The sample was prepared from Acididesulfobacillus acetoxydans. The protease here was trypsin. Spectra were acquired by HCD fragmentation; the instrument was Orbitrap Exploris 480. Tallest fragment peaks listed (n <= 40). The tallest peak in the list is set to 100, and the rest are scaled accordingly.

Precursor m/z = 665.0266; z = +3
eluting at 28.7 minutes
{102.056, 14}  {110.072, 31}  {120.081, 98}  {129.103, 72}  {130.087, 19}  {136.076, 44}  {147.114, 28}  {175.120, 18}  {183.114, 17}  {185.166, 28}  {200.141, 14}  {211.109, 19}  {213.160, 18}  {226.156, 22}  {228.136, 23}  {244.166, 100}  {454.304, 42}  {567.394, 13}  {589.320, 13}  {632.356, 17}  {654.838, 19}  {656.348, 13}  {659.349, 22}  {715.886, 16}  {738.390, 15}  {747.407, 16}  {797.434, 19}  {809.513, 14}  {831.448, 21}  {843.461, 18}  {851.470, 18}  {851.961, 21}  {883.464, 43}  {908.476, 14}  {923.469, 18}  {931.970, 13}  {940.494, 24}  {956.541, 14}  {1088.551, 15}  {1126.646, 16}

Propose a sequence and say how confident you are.
LNGDTQTHGIM(ox)IELPLPK
Conf.: high

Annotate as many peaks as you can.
[(102.056, "imm(E)"), (110.072, "imm(H)"), (129.103, "y1-H2O"), (130.087, "y1-NH3"), (147.114, "y1"), (200.141, "a2"), (211.109, "b2-NH3"), (226.156, "y2-H2O"), (228.136, "b2"), (244.166, "y2"), (454.304, "y4"), (567.394, "y5"), (632.356, "y11^2+"), (659.349, "precursor-NH3^3+"), (738.390, "y13-NH3^2+"), (797.434, "y14^2+"), (809.513, "y7"), (851.470, "y16-CH4SO^2+"), (883.464, "y16^2+"), (931.970, "y17-NH3^2+"), (940.494, "y17^2+"), (956.541, "y8"), (1126.646, "y10")]

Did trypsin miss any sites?
It has none.

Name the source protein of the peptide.
Bifunctional protein FolD (folD, A0A8S0WGR9), residues 84 to 101.

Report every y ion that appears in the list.
y1, y2, y4, y5, y7, y8, y10, y11, y14, y16 and y17.